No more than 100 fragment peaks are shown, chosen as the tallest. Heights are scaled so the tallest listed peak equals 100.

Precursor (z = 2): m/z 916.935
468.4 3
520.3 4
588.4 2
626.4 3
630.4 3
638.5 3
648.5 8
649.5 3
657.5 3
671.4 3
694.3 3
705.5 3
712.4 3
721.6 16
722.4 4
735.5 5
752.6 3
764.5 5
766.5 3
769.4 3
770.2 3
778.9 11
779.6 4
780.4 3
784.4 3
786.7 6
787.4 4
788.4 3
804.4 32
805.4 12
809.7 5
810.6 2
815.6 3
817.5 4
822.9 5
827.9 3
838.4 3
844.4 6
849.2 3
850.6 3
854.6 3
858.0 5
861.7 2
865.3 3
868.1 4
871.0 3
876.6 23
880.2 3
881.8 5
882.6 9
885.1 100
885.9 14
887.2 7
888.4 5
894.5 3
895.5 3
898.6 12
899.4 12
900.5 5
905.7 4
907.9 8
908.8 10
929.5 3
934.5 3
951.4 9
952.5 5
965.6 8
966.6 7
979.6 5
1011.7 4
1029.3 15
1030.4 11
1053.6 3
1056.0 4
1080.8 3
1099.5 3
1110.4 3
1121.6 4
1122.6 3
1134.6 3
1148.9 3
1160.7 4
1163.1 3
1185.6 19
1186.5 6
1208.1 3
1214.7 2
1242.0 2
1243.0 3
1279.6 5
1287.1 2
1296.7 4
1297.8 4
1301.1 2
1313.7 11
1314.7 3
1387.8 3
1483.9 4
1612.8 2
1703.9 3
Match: YIDKQSFM[Oxidation]PNFNQGK (prob. 99%)
Modified residues: oxidation on M8 | Formula: C82H121N21O25S | Calculated mass: 1831.8563 Da | Explained intensity: 33% | Bond coverage: 8 of 14 | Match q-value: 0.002 | Measured neutral mass: 1831.855 Da | Residues whose order the peaks leave open: Y1-I2, P9-F11, N12-K15
Marked peaks: y7 (804.4), y8 (951.4), y10 (1185.6), y11 (1313.7), y12(2+) (721.6), y13(2+) (778.9), b4 (520.3), b5 (648.5), b6 (735.5), b7 (882.6), b8 (1029.3), b11 (1387.8), y7-NH3 (787.4), y8-NH3 (934.5), b5-H2O (630.4), b12-H2O (1483.9), b13-NH3 (1612.8), parent-NH3(2+) (908.8), b5+i (649.5), y7+i (805.4), y8+i (952.5), b8+i (1030.4), y10+i (1186.5), y11+i (1314.7)

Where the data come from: Species listed for the study: Bathymodiolus thermophilus and Bathymodiolus azoricus. Conditions of this sample: material: gill tissue. Proteins were subjected to digestion with trypsin. Fragments were measured at unit resolution, so match them within 0.5 m/z.